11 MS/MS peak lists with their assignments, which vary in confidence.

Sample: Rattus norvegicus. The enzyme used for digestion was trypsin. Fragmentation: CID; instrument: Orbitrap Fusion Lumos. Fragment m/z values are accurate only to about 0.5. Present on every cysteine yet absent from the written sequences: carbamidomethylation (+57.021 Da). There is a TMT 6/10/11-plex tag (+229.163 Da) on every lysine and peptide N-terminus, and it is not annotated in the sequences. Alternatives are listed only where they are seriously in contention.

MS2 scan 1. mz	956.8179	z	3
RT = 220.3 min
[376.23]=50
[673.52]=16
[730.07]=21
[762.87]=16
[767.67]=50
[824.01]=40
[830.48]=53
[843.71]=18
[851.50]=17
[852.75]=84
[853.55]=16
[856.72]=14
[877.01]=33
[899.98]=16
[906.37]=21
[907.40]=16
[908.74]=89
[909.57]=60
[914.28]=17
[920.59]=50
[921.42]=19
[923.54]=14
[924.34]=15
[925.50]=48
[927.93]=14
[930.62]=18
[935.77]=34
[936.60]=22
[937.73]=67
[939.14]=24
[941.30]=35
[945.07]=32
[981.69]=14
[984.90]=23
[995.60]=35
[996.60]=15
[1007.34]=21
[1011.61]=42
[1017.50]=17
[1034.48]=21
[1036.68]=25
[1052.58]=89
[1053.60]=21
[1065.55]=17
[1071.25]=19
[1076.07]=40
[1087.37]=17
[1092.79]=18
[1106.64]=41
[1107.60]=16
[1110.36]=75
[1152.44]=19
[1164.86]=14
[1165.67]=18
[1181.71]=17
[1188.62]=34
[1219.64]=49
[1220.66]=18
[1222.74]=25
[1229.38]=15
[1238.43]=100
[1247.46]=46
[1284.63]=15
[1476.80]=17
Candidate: CDGQSESILGSLGLGLGSGDCTVK
Est. probability: 90%
PTMs: only the fixed ones
Precursor mass error: -3.2 ppm
Intensity explained: 51%
Backbone bonds with an ion: 11 of 23
Protein's organism: Rattus norvegicus
Peak identities:
376.23: y(1)
730.07: b(12)-H2O^2
767.67: b(13)^2
824.01: b(14)^2
843.71: b(15)-H2O^2
851.50: y(5)
852.75: b(15)^2
899.98: b(16)-H2O^2
906.37: b(6)
908.74: y(6) or b(16)^2
937.73: b(17)^2
995.60: y(7)
996.60: y(7) isotope
1034.48: y(8)-H2O
1052.58: y(8)
1053.60: y(8) isotope
1106.64: b(8)
1107.60: b(8) isotope
1165.67: y(9)
1188.62: b(22)-H2O^2
1219.64: b(9)
1220.66: b(9) isotope
1222.74: y(10)
1238.43: b(23)-H2O^2
1247.46: b(23)^2
1476.80: b(12)

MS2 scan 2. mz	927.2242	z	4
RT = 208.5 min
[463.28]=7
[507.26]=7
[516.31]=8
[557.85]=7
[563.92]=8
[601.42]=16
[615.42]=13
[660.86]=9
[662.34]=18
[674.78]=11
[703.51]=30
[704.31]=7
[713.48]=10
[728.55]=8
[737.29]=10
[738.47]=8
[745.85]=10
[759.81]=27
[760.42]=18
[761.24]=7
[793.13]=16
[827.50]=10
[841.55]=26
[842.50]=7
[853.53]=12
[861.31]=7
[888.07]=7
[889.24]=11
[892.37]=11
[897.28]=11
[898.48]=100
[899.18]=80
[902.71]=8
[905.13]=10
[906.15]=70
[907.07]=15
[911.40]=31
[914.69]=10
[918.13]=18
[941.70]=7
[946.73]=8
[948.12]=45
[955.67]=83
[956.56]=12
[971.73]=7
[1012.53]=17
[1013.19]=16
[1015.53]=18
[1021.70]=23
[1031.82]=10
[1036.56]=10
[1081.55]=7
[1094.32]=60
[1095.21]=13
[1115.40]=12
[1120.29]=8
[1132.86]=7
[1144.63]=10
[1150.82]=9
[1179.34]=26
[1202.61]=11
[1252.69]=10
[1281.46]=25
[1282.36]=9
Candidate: MGEDMHTIGFGIYEVPEELTGQTNIHLSK as its M+1 isotope
Est. probability: 99%
PTMs: only the fixed ones
Intensity explained: 56%
Backbone bonds with an ion: 13 of 28
Protein's organism: Rattus norvegicus
Peak identities:
463.28: y(2)
516.31: b(7)^2
601.42: b(9)^2
662.34: b(4)
674.78: b(10)^2
703.51: b(11)^2
713.48: y(4)
759.81: b(12)^2
841.55: b(13)^2
892.37: y(22)^3
898.48: y(14)^2
906.15: b(14)^2
948.12: y(15)^2
955.67: b(15)^2
971.73: y(24)^3
1012.53: y(16)^2
1015.53: y(25)^3
1094.32: y(17)^2
1144.63: b(8)
1150.82: y(18)^2
1179.34: y(19)^2
1252.69: y(20)^2
1281.46: y(21)^2

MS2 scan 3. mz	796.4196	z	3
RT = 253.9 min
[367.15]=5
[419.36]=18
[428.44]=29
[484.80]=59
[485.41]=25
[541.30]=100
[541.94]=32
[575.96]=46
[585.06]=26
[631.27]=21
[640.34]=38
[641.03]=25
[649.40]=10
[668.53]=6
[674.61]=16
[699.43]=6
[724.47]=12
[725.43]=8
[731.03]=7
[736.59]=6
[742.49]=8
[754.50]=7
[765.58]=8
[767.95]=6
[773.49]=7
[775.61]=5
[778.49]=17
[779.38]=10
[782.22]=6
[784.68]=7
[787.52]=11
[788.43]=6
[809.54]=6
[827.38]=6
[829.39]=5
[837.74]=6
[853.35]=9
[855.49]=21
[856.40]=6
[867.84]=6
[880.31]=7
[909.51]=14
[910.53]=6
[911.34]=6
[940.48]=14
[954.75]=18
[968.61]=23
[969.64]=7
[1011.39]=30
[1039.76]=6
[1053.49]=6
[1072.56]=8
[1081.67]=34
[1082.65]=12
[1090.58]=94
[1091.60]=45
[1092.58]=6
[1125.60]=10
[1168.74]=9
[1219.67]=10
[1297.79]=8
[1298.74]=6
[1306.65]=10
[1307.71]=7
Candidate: NPAETLLLSEPLDGDLLGQY
Est. probability: 99%
PTMs: only the fixed ones
Precursor mass error: -4.2 ppm
Intensity explained: 53%
Backbone bonds with an ion: 10 of 19
Protein's organism: Rattus norvegicus
Peak identities:
367.15: y(3)
428.44: b(6)^2
484.80: b(7)^2
585.06: b(9)^2
640.34: b(10)-H2O^2
649.40: b(10)^2
724.47: b(5)-H2O
742.49: b(5)
754.50: b(12)^2
855.49: b(6)
856.40: b(6) isotope
880.31: y(8)
954.75: b(16)^2
968.61: b(7)
969.64: b(7) isotope
1011.39: b(17)^2
1039.76: b(18)^2
1072.56: y(10)-H2O
1081.67: b(8)
1082.65: b(8) isotope
1090.58: y(10)
1091.60: y(10) isotope
1168.74: b(9)
1219.67: y(11)
1297.79: b(10)
1298.74: b(10) isotope
1306.65: y(12)
1307.71: y(12) isotope

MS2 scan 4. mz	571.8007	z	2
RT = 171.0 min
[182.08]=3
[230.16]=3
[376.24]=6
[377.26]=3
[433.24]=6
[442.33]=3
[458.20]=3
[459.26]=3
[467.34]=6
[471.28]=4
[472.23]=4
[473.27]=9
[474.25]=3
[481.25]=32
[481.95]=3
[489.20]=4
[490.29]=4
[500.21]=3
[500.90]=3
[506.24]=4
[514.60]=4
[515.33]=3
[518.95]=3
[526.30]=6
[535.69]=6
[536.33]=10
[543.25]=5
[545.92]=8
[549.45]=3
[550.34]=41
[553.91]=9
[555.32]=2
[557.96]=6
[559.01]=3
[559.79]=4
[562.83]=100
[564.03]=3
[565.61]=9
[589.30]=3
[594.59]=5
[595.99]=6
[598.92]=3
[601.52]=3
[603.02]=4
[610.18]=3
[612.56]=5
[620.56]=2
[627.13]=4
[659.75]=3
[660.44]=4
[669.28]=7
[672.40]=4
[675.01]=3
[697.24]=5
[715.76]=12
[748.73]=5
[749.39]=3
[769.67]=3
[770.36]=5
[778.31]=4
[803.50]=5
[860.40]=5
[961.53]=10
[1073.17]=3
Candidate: LVTEMGTY
Est. probability: 70%
Peak identities:
182.08: y(1)
442.33: b(2)
471.28: y(4)
515.33: a(3)
543.25: b(3)
562.83: parent-H2O^2
672.40: b(4)
803.50: b(5)
860.40: b(6)
961.53: b(7)

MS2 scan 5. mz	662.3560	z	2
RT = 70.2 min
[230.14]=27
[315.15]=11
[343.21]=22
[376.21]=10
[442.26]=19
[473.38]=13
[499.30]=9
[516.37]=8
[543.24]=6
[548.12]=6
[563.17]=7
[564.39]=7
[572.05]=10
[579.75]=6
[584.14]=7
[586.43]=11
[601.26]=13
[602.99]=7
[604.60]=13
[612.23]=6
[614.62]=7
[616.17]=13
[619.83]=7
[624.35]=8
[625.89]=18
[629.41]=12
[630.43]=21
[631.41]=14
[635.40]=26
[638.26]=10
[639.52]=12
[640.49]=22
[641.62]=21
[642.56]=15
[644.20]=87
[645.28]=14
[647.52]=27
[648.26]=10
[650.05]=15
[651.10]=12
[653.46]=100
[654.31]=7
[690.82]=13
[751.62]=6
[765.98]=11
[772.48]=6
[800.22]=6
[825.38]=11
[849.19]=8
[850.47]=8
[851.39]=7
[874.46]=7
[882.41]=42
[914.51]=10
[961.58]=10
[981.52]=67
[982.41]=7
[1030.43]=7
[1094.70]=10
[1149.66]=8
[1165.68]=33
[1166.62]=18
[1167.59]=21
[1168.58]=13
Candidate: IVGSNSSSSTR
Est. probability: 99%
PTMs: only the fixed ones
Precursor mass error: -1.4 ppm
Intensity explained: 33%
Backbone bonds with an ion: 8 of 10
Protein's organism: Rattus norvegicus
Peak identities:
315.15: a(1)
343.21: b(1)
442.26: b(2)
499.30: b(3)
586.43: b(4)
624.35: y(6)
653.46: parent-H2O^2
825.38: y(8)
874.46: b(7)
882.41: y(9)
961.58: b(8)
981.52: y(10)
982.41: y(10) isotope
1030.43: b(9)-H2O
1149.66: b(10)

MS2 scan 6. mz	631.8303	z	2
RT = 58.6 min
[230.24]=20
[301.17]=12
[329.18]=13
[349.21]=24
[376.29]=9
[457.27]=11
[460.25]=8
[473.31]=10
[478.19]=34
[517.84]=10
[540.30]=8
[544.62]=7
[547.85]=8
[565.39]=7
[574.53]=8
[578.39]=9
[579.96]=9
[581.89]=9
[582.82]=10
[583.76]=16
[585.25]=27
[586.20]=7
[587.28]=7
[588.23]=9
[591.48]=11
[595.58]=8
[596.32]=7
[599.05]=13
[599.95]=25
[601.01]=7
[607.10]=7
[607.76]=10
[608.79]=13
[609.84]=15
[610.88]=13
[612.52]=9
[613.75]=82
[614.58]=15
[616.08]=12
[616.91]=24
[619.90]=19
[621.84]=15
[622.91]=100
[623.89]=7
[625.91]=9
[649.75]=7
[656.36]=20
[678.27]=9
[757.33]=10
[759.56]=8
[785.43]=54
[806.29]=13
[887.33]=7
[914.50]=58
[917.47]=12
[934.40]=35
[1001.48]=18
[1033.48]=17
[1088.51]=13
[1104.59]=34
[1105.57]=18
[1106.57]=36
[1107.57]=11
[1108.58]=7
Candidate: VQQAEESSR
Est. probability: 99%
PTMs: only the fixed ones
Precursor mass error: -0.4 ppm
Intensity explained: 42%
Backbone bonds with an ion: 8 of 8
Protein's organism: Rattus norvegicus
Peak identities:
301.17: a(1)
329.18: b(1)
349.21: y(3)
457.27: b(2)
460.25: y(4)-H2O
478.19: y(4)
585.25: b(3)
586.20: b(3) isotope
607.10: y(5)
622.91: parent-H2O^2
656.36: b(4)
678.27: y(6)
785.43: b(5)
806.29: y(7)
914.50: b(6)
934.40: y(8)
1001.48: b(7)
1088.51: b(8)

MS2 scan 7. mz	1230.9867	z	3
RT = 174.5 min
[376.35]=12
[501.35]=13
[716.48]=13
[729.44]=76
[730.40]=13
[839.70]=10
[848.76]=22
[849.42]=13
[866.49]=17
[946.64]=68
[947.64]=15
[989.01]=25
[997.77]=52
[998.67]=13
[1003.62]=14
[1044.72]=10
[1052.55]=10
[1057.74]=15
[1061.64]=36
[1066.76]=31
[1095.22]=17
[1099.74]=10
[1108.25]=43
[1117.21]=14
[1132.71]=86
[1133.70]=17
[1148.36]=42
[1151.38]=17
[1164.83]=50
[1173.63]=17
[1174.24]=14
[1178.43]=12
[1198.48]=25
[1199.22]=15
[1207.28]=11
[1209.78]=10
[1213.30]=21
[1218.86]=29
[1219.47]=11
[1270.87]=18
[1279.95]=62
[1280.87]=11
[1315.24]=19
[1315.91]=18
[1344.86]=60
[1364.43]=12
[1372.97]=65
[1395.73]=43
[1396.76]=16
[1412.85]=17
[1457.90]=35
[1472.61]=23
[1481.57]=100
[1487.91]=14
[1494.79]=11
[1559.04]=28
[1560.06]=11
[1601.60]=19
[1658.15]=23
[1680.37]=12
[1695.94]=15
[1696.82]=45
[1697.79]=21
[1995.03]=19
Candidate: TAVIDHHNYDVSDLGQHTLIVADTENLLK as its M+1 isotope
Est. probability: 95%
PTMs: only the fixed ones
Intensity explained: 80%
Backbone bonds with an ion: 18 of 28
Peak identities:
376.35: y(1)
501.35: b(3)
716.48: y(4)
729.44: b(5)
730.40: b(5) isotope
848.76: y(13)^2 or b(13)^2
866.49: b(6)
946.64: y(6)
947.64: y(6) isotope
997.77: y(16)^2
1003.62: b(7)
1044.72: y(7)-NH3
1057.74: b(17)-H2O^2
1061.64: y(7)
1066.76: b(17)^2
1108.25: b(18)-H2O^2
1117.21: b(18)^2
1132.71: y(8)
1133.70: y(8) isotope
1148.36: y(19)^2
1164.83: b(19)-H2O^2
1173.63: b(19)^2
1270.87: b(21)-H2O^2
1279.95: b(21)^2
1315.24: b(22)^2
1344.86: y(10)
1372.97: b(23)^2
1395.73: b(10)
1396.76: b(10) isotope
1412.85: y(23)^2
1457.90: y(11)
1481.57: y(24)^2
1487.91: b(25)^2
1494.79: b(11)
1559.04: y(12)
1560.06: y(12) isotope
1601.60: b(27)^2
1658.15: b(28)^2
1680.37: y(28)^2
1695.94: y(13)
1696.82: b(13)
1697.79: b(13) isotope
1995.03: b(16)

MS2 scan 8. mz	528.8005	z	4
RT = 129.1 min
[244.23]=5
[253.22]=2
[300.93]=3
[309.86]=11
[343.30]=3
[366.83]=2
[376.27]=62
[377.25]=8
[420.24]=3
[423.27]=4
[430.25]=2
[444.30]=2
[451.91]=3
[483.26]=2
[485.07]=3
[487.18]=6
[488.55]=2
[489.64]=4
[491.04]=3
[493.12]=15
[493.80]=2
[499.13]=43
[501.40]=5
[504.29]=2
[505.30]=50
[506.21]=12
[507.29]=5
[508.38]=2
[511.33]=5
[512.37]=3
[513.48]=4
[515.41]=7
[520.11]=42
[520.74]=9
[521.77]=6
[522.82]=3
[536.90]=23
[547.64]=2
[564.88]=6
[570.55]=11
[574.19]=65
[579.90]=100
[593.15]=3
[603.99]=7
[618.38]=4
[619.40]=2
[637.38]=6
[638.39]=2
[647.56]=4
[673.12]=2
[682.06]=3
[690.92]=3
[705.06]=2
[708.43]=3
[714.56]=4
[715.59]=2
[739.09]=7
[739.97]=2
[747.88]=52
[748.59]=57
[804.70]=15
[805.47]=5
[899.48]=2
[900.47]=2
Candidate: YIILM(ox)TLQDRN(deam)EK
Est. probability: 85%
PTMs: oxidation on M5 and deamidation on N11
Precursor mass error: +1.3 ppm
Intensity explained: 34%
Backbone bonds with an ion: 4 of 12
Peak identities:
376.27: y(1)
377.25: y(1) isotope
505.30: y(2)
574.19: y(12)^3
747.88: y(10)^2
804.70: b(11)^2

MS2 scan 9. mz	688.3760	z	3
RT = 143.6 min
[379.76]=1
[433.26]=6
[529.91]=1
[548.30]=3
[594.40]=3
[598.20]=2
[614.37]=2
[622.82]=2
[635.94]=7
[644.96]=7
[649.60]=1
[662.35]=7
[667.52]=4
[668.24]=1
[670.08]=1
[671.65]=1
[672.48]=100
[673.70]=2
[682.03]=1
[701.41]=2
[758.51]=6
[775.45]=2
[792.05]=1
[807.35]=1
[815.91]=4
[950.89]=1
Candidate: RDEIAIMETINN(deam)GK
Est. probability: 80%
Peak identities:
433.26: y(2)
548.30: y(3)
594.40: b(8)^2
635.94: b(9)-H2O^2
644.96: b(9)^2
662.35: y(4)
815.91: b(12)^2

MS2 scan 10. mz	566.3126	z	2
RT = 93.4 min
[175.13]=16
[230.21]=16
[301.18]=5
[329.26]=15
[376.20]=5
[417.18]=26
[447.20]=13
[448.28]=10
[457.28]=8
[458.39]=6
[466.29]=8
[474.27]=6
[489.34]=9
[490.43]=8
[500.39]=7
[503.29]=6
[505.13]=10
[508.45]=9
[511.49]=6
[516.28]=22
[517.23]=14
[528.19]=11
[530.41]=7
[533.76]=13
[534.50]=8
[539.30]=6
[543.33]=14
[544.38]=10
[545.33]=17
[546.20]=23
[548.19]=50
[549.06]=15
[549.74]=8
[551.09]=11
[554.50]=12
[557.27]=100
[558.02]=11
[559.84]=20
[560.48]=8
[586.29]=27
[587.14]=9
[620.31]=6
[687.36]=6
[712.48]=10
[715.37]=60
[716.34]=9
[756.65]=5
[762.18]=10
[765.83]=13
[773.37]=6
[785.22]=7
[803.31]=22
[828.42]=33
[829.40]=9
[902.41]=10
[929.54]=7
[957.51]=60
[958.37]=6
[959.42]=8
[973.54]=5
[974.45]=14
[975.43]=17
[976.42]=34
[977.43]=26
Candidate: VQEEIER
Est. probability: 98%
PTMs: only the fixed ones
Precursor mass error: -2.5 ppm
Intensity explained: 46%
Backbone bonds with an ion: 6 of 6
Protein's organism: Rattus norvegicus
Peak identities:
175.13: y(1)
301.18: a(1)
329.26: b(1)
417.18: y(3)
457.28: b(2)
528.19: y(4)-H2O
546.20: y(4)
557.27: parent-H2O^2
586.29: b(3)
587.14: b(3) isotope
687.36: a(4)
715.37: b(4)
716.34: b(4) isotope
803.31: y(6)
828.42: b(5)
829.40: b(5) isotope
929.54: a(6)
957.51: b(6)
958.37: b(6) isotope

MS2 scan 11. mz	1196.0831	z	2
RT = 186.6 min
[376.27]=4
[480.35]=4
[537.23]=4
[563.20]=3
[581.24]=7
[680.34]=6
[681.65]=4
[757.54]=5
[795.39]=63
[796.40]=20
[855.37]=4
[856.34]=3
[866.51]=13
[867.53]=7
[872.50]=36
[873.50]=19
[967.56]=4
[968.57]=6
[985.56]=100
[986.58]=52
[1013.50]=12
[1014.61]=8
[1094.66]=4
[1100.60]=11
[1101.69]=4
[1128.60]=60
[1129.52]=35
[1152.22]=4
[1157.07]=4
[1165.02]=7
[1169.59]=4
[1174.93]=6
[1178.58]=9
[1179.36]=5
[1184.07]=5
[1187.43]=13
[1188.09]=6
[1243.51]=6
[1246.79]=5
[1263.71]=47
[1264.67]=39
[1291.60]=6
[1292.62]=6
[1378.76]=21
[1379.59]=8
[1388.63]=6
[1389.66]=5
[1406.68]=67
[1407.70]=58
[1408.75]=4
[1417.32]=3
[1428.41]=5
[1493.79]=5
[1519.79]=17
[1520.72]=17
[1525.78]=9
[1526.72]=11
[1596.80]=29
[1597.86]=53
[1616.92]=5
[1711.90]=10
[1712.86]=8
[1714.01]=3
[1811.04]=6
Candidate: SYTVDAFDYDLPTGQISNR
Est. probability: 99%
PTMs: only the fixed ones
Precursor mass error: -3.2 ppm
Intensity explained: 83%
Backbone bonds with an ion: 12 of 18
Protein's organism: Rattus norvegicus
Peak identities:
376.27: y(3)
480.35: b(2)
563.20: b(3)-H2O
581.24: b(3)
680.34: b(4)
757.54: y(7)-H2O
795.39: b(5)
796.40: b(5) isotope
866.51: b(6)
867.53: b(6) isotope
872.50: y(8)
873.50: y(8) isotope
967.56: y(9)-H2O
968.57: y(9)-NH3
985.56: y(9)
986.58: y(9) isotope
1013.50: b(7)
1014.61: b(7) isotope
1100.60: y(10) or a(8)
1128.60: b(8)
1129.52: b(8) isotope
1187.43: parent-H2O^2
1246.79: y(11)-NH3
1263.71: y(11)
1264.67: y(11) isotope
1291.60: b(9)
1292.62: b(9) isotope
1378.76: y(12)
1379.59: y(12) isotope
1388.63: b(10)-H2O
1406.68: b(10)
1407.70: b(10) isotope
1519.79: b(11)
1520.72: b(11) isotope
1525.78: y(13)
1596.80: y(14)
1616.92: b(12)
1711.90: y(15)
1712.86: y(15) isotope
1811.04: y(16)